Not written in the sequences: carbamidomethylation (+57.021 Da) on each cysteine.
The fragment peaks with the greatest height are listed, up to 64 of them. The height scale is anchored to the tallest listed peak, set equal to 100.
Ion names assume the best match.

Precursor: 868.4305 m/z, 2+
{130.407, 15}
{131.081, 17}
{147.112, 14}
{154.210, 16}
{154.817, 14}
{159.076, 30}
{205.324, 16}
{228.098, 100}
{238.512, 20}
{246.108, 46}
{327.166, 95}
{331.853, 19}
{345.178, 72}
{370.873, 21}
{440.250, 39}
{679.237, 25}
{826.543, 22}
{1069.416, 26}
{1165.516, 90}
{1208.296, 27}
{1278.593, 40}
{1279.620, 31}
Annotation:
- y1 +K, 147.11
- y10, 1165.52
- y11 +I, 1278.59
- b2 +SA, 159.08
- b3 +S, 246.11
- b4 +V, 345.18
- b3-H2O, 228.10
- b4-H2O, 327.17
- b5-H2O, 440.25
- a2, 131.08
Best hit: SASVIICDQSSIDNVK
Match confidence: very likely, 90%
Modifications: only the fixed ones | Theoretical neutral mass: 1734.8458 Da | Backbone bonds with an ion: 6 of 15 | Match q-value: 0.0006 | Source protein: Transcriptional regulator, GntR family (Synpcc7942_0090, Q31S47) | Protein positions: 274-289 | Taxon: Synechococcus elongatus | Order taken from the database: S1-A2, C7-V15

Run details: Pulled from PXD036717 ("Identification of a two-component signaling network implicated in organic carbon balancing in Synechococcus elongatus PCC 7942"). The sample under study is from Synechococcus elongatus PCC 7942 = FACHB-805. Sample details: strain: PCC 7942; material: cells; genotype: sucrose export strain (CscB-SPS); extract: streptavidin-enriched biotinylated proteins; comparison: RpaA-APEX2 bait versus parent strain without fusion. Protease for the digest: trypsin. Run on Q Exactive. Fragment m/z values are singly charged equivalents where a charge could be assigned, and as recorded otherwise.